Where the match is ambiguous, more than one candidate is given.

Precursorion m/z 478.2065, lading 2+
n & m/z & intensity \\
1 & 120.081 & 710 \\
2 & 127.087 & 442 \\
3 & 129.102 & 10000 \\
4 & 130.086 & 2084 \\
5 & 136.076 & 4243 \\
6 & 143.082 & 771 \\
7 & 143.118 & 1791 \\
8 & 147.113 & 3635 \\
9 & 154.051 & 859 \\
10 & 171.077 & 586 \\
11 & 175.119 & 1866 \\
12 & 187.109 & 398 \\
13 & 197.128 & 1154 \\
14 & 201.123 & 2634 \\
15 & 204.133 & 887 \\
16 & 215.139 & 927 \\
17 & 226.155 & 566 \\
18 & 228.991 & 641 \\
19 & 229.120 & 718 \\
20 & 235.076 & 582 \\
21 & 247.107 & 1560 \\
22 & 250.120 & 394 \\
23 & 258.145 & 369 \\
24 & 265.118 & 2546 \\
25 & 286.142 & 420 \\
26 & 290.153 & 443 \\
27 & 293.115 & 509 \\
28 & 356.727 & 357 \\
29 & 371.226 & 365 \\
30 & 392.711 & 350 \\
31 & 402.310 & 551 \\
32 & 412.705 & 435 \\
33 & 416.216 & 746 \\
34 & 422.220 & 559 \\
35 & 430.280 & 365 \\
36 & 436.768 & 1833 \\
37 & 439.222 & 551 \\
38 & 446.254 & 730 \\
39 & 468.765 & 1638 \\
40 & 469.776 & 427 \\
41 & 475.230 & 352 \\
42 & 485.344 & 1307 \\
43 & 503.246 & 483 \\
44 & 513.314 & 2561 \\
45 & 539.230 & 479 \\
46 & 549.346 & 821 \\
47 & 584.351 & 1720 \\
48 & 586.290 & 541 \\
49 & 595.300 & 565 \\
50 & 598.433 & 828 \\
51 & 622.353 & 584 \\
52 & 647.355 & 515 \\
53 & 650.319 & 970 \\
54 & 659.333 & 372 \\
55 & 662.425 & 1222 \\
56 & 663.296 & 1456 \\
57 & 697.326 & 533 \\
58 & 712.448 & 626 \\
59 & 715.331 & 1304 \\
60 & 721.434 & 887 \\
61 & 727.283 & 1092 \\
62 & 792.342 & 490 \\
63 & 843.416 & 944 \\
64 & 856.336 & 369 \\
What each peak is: y1-H2O+ at 129.102 | y1+ at 147.113 | a2+ at 201.123 | y1-NH3+ at 130.086 | y7-CH4SO+ at 663.296 | y7+ at 727.283 | b2+ at 229.120 | y8-CH4SO+ at 792.342 | y5+ at 539.230 | b3+ at 286.142 | y8+ at 856.336 | a3+ at 258.145 | y5-CH4SO+ at 475.230
Proposed peptides:
1) VEGMGGMM[+15.9949]K, low, 50%
2) VEGMGGM[+15.9949]MK, low, 45%

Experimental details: Sample conditions: organism: Metallosphaera javensis and Candidatus Micrarchaeota ARM-1; material: whole cells; treatment: co-culture with symbiont ARM-1. Digestion: trypsin. Spectra from Orbitrap Exploris 480, fragmentation method HCD.